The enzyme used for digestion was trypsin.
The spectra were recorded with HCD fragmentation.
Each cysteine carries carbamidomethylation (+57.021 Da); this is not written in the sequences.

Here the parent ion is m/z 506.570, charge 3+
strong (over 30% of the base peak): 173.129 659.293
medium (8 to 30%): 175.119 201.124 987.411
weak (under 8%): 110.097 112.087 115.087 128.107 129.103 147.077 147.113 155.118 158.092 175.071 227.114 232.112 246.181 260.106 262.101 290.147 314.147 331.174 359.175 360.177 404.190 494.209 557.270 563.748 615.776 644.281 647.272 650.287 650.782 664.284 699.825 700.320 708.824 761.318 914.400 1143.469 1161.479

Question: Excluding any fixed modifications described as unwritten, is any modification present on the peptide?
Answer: Negative.

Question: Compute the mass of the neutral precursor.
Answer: Evaluating 3 × (m/z − 1.00728) gives 1516.688 Da.

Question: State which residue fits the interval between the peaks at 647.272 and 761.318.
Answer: The separation is 114.046, consistent with asparagine (N) at residue mass 114.043.

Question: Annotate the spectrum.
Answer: y1 +R 175.12 | y2 +D 290.15 | y3 +N 404.19 | y5 +NE 647.27 | y6 +N 761.32 | y8 +PE 987.41 | y8 2+ 494.21 | y10 2+ +SR 615.78 | y11 2+ +S 659.29 | y12 2+ +V 708.82 | b2 +TV 201.12 | y1-NH3 158.09 | y9-NH3 2+ 563.75 | y11-H2O 2+ 650.29 | y11-NH3 2+ 650.78 | y12-H2O 2+ 699.83 | y12-NH3 2+ 700.32 | a2 173.13 | int(SS-CO) 147.08 | int(SS) 175.07 | int(SSR) 331.17 | imm R-NH3 112.09

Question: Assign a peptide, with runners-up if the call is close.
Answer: TVSSRPENNENDR - 99%